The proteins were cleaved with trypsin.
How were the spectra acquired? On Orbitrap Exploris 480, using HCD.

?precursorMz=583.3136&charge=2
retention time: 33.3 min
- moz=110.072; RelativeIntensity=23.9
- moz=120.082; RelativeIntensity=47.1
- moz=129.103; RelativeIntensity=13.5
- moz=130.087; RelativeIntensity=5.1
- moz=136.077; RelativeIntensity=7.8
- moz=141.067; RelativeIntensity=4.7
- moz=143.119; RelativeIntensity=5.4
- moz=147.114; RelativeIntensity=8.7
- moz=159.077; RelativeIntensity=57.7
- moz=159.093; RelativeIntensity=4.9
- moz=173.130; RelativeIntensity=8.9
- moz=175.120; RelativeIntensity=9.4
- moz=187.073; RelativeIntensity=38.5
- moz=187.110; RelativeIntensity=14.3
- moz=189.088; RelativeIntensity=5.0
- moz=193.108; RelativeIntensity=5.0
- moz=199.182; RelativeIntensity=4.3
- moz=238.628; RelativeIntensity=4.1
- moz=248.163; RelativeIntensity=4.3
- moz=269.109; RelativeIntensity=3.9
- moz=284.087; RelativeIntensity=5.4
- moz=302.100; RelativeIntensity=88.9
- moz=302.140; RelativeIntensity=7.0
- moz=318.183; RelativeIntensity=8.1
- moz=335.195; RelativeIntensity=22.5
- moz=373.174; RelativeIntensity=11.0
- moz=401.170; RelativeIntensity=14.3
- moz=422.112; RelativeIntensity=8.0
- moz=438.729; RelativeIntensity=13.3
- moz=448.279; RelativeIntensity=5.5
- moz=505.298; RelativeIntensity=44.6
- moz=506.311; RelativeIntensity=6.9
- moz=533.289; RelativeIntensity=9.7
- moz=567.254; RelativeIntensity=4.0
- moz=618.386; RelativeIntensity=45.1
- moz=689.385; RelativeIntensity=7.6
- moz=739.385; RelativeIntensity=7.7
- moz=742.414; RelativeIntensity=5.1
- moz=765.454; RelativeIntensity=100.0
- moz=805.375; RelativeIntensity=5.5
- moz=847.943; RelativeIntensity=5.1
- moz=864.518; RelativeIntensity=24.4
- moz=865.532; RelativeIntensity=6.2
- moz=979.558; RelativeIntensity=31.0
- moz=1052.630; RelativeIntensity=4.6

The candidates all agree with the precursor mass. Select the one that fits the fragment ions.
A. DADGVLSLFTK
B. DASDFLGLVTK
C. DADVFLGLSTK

C.

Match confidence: 99%
Annotation: 120.082 is immonium F | 129.103 is y1-H2O | 130.087 is y1-NH3 | 147.114 is y1 | 159.077 is a2 | 187.073 is b2 | 189.088 is int. ST | 248.163 is y2 | 284.087 is b3-H2O | 302.100 is b3 | 318.183 is int. FLG | 335.195 is y3 | 373.174 is a4 | 401.170 is b4 | 448.279 is y4 | 505.298 is y5 | 618.386 is y6 | 765.454 is y7 | 864.518 is y8 | 979.558 is y9